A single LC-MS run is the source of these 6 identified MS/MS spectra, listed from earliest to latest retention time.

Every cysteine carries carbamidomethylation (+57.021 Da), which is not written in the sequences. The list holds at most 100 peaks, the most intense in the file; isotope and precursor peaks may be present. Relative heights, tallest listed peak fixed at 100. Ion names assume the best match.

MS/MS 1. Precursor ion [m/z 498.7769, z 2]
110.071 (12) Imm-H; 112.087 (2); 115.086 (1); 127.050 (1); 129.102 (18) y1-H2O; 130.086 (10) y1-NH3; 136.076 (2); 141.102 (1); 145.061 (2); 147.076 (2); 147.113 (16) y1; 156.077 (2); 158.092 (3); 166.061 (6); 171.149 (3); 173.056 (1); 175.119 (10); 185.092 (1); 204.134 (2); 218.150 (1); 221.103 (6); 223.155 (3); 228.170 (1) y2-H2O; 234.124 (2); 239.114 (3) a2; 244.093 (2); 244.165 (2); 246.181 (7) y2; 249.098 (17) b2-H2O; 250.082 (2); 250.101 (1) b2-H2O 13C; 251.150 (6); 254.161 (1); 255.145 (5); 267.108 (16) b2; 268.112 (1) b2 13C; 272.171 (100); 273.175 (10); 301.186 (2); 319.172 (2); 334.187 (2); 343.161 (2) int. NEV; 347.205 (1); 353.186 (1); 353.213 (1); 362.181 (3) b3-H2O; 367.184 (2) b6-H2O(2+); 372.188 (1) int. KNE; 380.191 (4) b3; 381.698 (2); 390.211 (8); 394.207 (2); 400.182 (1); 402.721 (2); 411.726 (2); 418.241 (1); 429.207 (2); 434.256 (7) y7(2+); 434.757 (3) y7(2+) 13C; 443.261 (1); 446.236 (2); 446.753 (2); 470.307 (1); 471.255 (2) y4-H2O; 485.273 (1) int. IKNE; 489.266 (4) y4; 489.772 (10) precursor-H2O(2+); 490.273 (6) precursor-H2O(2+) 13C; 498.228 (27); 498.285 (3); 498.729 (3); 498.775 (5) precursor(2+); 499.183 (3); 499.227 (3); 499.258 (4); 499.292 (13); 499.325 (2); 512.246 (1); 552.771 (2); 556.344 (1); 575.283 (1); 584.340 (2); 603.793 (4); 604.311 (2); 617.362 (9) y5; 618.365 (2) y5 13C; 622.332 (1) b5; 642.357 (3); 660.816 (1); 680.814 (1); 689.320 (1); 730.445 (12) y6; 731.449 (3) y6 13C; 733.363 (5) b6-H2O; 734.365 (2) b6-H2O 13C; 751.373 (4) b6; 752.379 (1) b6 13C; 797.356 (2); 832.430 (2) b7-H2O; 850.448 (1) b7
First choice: EHIKNEVK
Match confidence: secure, 99%
Monoisotopic mass: 995.5400 Da; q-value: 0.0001; Observed mass: 995.539 Da; Residues the ladder does not order: none

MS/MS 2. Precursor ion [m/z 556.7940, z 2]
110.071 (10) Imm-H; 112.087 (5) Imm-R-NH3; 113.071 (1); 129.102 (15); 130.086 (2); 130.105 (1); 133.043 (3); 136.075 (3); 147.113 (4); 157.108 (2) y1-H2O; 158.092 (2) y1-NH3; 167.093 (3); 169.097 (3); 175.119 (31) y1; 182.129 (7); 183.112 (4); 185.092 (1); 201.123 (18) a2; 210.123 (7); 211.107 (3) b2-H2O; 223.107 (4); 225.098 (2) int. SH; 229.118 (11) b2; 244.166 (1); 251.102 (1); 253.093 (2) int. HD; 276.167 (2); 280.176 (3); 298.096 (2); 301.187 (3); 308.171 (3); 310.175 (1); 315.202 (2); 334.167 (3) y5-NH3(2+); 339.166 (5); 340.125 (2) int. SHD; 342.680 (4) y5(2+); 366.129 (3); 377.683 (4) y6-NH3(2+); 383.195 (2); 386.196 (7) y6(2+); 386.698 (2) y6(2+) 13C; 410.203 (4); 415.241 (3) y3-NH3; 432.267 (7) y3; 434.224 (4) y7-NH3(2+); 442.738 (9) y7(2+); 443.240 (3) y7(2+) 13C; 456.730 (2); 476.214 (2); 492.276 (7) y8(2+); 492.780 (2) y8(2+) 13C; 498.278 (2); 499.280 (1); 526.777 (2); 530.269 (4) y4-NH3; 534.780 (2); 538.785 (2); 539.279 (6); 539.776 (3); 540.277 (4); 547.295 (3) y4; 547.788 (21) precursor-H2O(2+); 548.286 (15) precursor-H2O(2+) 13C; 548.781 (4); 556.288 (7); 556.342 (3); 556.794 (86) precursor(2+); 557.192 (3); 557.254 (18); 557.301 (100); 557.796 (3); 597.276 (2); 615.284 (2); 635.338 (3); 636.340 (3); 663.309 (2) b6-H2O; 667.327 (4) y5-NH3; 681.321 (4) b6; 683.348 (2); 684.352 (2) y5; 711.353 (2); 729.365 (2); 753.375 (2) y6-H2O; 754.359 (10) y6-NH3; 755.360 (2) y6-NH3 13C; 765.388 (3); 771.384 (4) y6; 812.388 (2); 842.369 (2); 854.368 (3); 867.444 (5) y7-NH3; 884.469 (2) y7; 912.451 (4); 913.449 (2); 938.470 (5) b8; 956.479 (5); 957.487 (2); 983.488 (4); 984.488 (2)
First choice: EVISHDTRR
Match confidence: secure, 99%
Monoisotopic mass: 1111.5734 Da; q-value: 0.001; Observed mass: 1111.573 Da; Residues the ladder does not order: T7-R8

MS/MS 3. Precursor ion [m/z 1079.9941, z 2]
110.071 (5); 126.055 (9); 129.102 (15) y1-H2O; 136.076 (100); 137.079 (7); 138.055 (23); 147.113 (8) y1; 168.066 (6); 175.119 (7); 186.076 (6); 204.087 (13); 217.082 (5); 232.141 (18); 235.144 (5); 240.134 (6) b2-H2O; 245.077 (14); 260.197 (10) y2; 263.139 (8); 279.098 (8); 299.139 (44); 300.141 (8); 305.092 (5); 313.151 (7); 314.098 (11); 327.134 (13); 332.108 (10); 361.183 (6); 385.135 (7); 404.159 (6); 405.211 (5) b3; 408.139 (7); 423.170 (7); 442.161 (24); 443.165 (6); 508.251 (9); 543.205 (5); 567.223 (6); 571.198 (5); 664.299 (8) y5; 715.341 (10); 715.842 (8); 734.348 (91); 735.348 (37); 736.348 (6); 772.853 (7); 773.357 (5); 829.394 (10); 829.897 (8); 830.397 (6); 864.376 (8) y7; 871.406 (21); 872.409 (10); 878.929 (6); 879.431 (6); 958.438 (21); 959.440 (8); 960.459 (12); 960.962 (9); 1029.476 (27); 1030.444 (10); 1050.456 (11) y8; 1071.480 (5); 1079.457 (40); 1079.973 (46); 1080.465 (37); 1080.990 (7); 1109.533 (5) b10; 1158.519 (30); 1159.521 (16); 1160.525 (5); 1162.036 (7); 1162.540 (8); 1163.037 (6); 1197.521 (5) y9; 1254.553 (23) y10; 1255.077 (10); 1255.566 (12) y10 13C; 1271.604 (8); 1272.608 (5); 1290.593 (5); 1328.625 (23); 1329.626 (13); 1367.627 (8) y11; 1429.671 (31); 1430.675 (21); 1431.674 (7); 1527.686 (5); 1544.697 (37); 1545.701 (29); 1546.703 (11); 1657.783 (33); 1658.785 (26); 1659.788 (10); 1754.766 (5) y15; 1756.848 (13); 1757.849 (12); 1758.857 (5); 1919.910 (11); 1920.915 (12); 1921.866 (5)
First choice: KEFSGENLGFWEACEDLK
Match confidence: probable, 90%
Monoisotopic mass: 2157.9677 Da; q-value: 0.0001; Observed mass: 2157.974 Da; Residues the ladder does not order: K1-F3, S4-N7, E12-A13, C14-D16

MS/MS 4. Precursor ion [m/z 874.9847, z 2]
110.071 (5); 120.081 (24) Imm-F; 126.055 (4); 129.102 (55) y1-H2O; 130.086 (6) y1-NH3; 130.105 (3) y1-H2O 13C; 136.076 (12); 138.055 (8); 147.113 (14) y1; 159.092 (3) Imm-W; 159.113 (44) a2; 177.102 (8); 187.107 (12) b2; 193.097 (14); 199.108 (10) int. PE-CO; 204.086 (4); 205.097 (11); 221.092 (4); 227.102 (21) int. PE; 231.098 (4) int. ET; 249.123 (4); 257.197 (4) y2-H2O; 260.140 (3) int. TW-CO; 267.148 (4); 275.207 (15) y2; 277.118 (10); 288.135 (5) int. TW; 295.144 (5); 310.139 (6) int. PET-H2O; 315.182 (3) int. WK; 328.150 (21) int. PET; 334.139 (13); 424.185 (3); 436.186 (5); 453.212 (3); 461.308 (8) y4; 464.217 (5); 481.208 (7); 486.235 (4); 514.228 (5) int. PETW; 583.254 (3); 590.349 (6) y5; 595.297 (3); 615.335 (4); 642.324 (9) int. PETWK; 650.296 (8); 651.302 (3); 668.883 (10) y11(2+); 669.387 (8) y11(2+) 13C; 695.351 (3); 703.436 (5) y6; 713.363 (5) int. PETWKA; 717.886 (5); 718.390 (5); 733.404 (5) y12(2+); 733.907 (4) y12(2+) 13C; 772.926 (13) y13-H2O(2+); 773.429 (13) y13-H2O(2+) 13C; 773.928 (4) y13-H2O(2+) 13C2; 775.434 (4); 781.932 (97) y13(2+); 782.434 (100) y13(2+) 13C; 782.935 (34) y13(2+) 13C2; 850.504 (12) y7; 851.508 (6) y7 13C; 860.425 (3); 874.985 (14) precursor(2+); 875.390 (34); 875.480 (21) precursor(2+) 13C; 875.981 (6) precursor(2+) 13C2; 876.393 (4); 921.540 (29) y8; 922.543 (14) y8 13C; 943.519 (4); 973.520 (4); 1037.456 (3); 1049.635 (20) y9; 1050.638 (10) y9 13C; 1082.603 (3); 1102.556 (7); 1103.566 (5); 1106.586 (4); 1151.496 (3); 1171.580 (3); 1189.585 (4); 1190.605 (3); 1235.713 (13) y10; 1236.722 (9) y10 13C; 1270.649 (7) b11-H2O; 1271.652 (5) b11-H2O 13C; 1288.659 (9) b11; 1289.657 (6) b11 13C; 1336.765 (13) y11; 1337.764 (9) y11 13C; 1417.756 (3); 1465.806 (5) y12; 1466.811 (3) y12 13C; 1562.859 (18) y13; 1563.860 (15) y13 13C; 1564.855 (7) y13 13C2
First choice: SVPETWKAFLESVKK
Match confidence: secure, 99%
Monoisotopic mass: 1747.9509 Da; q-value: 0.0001; Observed mass: 1747.955 Da; Residues the ladder does not order: S1-V2, S12-V13

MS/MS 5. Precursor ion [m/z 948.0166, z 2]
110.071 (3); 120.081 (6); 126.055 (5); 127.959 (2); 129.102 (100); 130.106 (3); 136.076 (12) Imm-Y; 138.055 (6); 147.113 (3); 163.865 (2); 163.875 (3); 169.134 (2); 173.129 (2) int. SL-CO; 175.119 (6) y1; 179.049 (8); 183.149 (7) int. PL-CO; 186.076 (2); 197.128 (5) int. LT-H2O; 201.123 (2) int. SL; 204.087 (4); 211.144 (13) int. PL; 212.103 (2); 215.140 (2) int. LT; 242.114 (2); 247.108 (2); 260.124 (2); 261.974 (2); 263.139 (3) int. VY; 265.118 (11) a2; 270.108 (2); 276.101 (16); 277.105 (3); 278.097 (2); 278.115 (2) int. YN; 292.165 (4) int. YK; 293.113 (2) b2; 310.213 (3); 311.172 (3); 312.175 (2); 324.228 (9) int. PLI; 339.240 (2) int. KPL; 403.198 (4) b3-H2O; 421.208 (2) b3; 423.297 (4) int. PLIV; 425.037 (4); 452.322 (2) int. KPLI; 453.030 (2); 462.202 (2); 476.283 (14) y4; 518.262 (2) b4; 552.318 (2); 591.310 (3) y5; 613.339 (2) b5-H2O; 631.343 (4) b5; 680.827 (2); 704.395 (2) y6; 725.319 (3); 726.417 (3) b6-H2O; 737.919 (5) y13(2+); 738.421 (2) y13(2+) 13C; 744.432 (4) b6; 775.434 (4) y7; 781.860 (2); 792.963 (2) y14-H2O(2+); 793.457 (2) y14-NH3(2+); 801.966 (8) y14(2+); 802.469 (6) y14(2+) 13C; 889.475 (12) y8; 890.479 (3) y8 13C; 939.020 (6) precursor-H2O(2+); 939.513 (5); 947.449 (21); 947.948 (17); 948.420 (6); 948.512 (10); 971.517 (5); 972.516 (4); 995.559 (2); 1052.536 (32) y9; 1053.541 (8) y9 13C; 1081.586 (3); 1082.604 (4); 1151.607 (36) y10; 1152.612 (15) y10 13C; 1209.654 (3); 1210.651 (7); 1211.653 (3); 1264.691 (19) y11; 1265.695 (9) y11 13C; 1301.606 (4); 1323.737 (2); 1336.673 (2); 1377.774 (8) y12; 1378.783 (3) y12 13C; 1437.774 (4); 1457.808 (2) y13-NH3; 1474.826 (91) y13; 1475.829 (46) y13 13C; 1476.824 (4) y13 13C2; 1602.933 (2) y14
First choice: EYKPLIVYNAIDSLTR
Match confidence: secure, 99%
Monoisotopic mass: 1894.0200 Da; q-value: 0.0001; Observed mass: 1894.019 Da; Residues the ladder does not order: E1-Y2, S13-T15

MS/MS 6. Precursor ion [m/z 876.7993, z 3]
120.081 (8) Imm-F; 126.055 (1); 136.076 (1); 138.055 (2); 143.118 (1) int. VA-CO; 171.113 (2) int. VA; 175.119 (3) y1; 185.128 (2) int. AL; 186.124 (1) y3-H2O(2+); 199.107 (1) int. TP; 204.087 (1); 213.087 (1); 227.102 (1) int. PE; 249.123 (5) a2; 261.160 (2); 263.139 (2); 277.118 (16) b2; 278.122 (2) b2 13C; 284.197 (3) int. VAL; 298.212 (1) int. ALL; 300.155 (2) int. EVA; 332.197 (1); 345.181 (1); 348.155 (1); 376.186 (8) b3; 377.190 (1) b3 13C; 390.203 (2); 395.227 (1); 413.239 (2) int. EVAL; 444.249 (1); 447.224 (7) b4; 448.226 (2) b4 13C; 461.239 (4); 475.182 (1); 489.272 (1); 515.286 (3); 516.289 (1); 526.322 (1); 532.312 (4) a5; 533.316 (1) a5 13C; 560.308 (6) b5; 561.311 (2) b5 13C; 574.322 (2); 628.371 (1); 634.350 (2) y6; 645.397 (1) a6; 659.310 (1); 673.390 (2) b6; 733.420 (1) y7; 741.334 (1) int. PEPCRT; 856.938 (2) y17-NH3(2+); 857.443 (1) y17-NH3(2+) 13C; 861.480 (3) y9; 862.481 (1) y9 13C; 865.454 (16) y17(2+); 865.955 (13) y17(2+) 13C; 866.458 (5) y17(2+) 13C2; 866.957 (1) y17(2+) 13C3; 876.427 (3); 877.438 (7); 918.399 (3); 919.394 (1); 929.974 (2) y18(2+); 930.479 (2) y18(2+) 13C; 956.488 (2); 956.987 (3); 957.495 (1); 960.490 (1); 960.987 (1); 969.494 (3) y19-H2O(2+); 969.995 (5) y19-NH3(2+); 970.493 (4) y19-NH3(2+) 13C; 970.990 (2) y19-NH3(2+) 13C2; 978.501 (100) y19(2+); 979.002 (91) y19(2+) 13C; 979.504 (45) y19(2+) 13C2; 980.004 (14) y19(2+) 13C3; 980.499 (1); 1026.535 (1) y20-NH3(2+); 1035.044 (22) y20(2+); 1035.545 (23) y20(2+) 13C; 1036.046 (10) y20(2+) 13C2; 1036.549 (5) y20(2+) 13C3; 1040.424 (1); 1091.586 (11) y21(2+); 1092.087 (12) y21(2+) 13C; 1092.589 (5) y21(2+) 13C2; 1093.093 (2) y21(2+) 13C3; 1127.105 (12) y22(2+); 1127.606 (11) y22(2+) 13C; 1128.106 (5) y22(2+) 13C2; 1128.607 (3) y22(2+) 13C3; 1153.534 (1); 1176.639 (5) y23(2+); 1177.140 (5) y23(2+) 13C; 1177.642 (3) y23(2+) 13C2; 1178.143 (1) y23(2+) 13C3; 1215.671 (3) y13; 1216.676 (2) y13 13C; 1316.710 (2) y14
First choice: FEVALLPEPCRTPGSLGAVSSALTR
Match confidence: secure, 99%
Monoisotopic mass: 2627.3741 Da; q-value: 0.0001; Observed mass: 2627.376 Da; Residues the ladder does not order: F1-E2, P9-R11, P13-L16, G17-A18, S20-T24

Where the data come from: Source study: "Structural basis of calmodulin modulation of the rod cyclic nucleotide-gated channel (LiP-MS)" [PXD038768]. Material from Bos taurus was analysed. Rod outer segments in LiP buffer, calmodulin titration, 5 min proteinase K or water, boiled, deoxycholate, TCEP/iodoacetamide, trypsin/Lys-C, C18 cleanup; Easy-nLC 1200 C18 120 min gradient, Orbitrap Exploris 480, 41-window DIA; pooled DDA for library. Sample details: material: rod outer segment membranes. Digested with trypsin. Fragment spectra were generated by HCD and measured on Orbitrap Exploris 480.